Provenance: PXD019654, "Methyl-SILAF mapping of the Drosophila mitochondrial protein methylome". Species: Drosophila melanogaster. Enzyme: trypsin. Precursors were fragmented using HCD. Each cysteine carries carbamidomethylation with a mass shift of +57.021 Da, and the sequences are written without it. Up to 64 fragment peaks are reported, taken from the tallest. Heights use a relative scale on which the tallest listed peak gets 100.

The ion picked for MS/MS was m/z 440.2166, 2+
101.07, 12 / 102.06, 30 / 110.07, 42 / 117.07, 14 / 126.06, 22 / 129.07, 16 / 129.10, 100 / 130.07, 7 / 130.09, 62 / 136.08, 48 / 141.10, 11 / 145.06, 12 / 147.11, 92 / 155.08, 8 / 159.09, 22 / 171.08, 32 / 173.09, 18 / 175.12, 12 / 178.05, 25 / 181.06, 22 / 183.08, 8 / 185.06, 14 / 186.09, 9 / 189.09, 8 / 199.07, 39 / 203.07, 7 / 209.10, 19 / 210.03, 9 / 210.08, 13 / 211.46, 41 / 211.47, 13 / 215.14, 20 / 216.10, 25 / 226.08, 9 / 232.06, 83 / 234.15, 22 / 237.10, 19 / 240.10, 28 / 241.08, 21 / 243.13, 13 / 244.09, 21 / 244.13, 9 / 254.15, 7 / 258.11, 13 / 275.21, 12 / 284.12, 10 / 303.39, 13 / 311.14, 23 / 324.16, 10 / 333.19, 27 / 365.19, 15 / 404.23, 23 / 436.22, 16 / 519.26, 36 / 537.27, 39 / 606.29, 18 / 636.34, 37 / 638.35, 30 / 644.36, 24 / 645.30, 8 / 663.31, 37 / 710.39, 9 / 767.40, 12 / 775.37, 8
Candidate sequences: {"NEVTAMSK": "99%"}
Formula: C35H62N10O14S | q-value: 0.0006 | Stretches of unproven order: N1-E2
Identified fragments: 147.11 [y1] | 234.15 [y2] | 365.19 [y3] | 436.22 [y4] | 537.27 [y5] | 636.34 [y6] | 244.09 [b2] | 129.10 [y1-H2O] | 130.09 [y1-NH3] | 519.26 [y5-H2O] | 226.08 [b2-H2O] | 216.10 [a2] | 102.06 [immonium E]